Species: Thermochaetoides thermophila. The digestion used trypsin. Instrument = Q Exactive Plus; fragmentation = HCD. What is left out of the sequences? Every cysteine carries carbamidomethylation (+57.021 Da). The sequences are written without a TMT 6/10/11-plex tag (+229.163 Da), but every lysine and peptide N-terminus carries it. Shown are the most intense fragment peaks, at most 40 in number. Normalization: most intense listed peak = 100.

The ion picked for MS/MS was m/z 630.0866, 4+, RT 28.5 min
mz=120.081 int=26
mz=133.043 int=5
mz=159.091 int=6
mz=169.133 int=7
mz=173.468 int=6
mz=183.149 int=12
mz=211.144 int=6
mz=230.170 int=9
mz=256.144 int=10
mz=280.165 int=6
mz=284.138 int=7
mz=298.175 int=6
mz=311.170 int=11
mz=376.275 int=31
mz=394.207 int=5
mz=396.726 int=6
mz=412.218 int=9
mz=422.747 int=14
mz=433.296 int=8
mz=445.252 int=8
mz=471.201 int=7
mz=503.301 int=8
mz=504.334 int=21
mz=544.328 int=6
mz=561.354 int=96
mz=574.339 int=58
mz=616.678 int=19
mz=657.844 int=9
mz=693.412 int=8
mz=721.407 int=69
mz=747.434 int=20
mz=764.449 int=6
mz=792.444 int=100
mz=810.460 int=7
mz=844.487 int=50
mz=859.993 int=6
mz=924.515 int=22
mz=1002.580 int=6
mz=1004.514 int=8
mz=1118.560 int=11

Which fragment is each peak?
120.081: imm F, 133.043: imm C(cam), 159.091: imm W, 183.149: int(PI-CO), 211.144: int(PI), 230.170: whole tag, 256.144: int(PW-CO), 280.165: int(PIS-H2O), 284.138: int(PW), 298.175: int(PIS), 311.170: int(NPV), 376.275: y1+, 412.218: int(PISN), 422.747: y5++, 471.201: int(PVNC), 503.301: b3+, 504.334: y2+, 544.328: y3-NH3+, 561.354: y3+, 574.339: b4+, 657.844: y9++, 693.412: a5+, 721.407: b5+, 747.434: y4+, 764.449: a6+, 792.444: b6+, 844.487: y5+, 1002.580: b8+, 1004.514: y6+, 1118.560: y7+

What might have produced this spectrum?
SVSAFAPISNPVNCPWGQK
ID confidence: almost certain
Competing matches: none in contention

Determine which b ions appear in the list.
b3, b4, b5, b6 and b8.

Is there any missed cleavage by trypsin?
There are none.

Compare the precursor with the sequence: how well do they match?
Error in ppm: -3.1 (calculated m/z 630.0886).